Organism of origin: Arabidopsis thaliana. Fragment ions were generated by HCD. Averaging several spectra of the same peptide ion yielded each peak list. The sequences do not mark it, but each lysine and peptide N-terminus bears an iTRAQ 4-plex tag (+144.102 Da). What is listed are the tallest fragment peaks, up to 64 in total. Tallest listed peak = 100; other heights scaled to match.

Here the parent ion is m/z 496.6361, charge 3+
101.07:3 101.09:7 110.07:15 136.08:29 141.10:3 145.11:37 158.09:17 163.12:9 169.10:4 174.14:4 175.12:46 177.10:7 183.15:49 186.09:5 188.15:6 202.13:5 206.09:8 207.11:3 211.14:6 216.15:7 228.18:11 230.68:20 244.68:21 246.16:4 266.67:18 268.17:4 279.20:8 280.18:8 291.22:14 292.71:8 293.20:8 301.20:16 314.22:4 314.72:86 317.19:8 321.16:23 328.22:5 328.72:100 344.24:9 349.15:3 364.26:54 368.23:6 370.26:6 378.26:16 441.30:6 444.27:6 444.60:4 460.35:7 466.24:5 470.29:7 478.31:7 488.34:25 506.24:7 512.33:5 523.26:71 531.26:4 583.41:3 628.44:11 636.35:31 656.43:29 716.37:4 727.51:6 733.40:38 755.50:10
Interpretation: AKPAVPIGGAYR (0.99)
Mods: only the fixed ones
Elemental formula: C63[13C]6H114N18[15N]2O16
Calculated mass: 1486.8864 Da
Source protein: Glucose-1-phosphate adenylyltransferase large subunit 1, chloroplastic (ADG2, P55229)
Taxon: Arabidopsis thaliana
Peak identities: 175.12 is y1, 466.24 is y4, 523.26 is y5, 636.35 is y6, 733.40 is y7, 216.15 is b1, 488.34 is b2, 244.68 is b2(2+), 293.20 is b3(2+), 656.43 is b4, 328.72 is b4(2+), 755.50 is b5, 378.26 is b5(2+), 158.09 is y1-NH3, 321.16 is y2-NH3, 506.24 is y5-NH3, 716.37 is y7-NH3, 188.15 is a1, 460.35 is a2, 628.44 is a4, 727.51 is a5, 141.10 is int(PA-CO), 169.10 is int(PA), 183.15 is int(PI-CO), 186.09 is int(GGA), 211.14 is int(PI), 268.17 is int(PAV), 349.15 is int(GGAY), 370.26 is int(KP), 441.30 is int(KPA), 136.08 is immonium Y, 145.11 is intact tag